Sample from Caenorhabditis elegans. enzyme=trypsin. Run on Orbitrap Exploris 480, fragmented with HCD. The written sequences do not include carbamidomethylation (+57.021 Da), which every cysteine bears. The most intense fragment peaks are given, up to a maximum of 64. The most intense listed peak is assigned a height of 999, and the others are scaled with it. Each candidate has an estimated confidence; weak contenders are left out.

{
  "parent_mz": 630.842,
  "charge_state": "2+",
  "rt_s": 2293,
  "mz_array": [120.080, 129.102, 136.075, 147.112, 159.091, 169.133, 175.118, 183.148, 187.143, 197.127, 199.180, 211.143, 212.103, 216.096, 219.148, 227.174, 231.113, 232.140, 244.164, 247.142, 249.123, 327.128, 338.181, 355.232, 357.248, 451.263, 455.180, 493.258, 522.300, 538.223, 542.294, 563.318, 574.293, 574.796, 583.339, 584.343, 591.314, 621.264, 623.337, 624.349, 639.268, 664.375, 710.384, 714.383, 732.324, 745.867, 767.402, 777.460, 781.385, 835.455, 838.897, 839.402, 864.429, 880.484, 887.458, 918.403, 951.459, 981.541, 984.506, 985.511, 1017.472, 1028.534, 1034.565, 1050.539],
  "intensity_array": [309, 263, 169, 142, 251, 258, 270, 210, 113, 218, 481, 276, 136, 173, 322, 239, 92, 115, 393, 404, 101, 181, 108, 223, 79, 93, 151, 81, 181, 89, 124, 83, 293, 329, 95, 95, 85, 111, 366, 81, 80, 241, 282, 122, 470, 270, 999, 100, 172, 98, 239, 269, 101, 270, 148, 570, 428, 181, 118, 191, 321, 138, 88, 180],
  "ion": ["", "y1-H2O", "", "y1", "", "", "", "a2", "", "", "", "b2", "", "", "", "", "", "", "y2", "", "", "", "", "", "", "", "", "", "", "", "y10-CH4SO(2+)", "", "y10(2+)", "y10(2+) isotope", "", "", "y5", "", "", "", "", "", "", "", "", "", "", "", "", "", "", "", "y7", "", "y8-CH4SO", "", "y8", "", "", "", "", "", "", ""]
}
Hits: {"LPVSCLTM(ox)VPK": "90%"}
Modified residues: oxidation on M8
Bonds covered: 7 of 10
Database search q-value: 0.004
From protein: Serine/threonine-protein kinase plk-1 (plk-1, P34331)
Taxon: Caenorhabditis elegans
Stretches of unproven order: C5-L6, T7-V9